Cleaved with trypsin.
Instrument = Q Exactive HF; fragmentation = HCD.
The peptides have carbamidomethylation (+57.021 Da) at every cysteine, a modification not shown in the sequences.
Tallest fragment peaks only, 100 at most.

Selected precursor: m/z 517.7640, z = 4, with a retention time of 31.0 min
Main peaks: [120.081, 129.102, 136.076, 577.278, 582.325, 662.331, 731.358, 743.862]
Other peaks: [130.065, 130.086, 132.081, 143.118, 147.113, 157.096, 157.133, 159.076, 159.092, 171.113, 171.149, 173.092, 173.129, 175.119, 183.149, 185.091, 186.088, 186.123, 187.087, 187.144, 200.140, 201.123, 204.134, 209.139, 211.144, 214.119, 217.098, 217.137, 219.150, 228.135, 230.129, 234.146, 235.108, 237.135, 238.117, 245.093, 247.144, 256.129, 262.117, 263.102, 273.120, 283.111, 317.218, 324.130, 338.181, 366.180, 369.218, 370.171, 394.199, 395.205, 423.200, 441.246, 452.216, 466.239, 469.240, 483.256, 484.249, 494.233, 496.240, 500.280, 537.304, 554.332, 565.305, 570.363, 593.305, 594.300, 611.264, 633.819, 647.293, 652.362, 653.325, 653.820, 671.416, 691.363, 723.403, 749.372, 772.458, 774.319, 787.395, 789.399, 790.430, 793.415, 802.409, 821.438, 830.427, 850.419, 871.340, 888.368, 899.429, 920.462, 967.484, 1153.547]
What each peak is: y1 = 175.12 | y2 = 338.18 | y3 = 466.24 | y4 = 594.30 | y5 = 731.36 | y5(2+) = 366.18 | y6 = 830.43 | y7 = 967.48 | y7(2+) = 484.25 | y9 = 1153.55 | y9(2+) = 577.28 | y10(2+) = 633.82 | y11(2+) = 662.33 | y12(2+) = 743.86 | y12(3+) = 496.24 | y14(2+) = 850.42 | b2 = 211.14 | b4 = 369.22 | b5 = 483.26 | b6 = 582.33 | b8 = 802.41 | y11-H2O(2+) = 653.33 | y11-NH3(2+) = 653.82 | a2 = 183.15 | a6 = 554.33 | int GL-CO = 143.12 | int PS-CO = 157.10 | int SA = 159.08 | int GL = 171.11 | int PS = 185.09 | int AN = 186.09 | int NV-CO = 186.12 | int HV-CO = 209.14 | int NV = 214.12 | int GLG = 228.14 | int HV = 237.14 | int PSA-H2O = 238.12 | int PSA = 256.13 | int SAN = 273.12 | int GEH = 324.13 | int PSAN = 370.17 | int GEHV = 423.20 | int PSANV = 469.24 | immonium Y = 136.08
Putative peptide: LPSANVYGLGEHVHQQYR
Posterior probability: 0.99
Other candidates: none close
PTMs: none | Calculated monoisotopic mass: 2067.0286 Da | Share of listed intensity explained: 62% | Backbone bonds with an ion: 14 of 17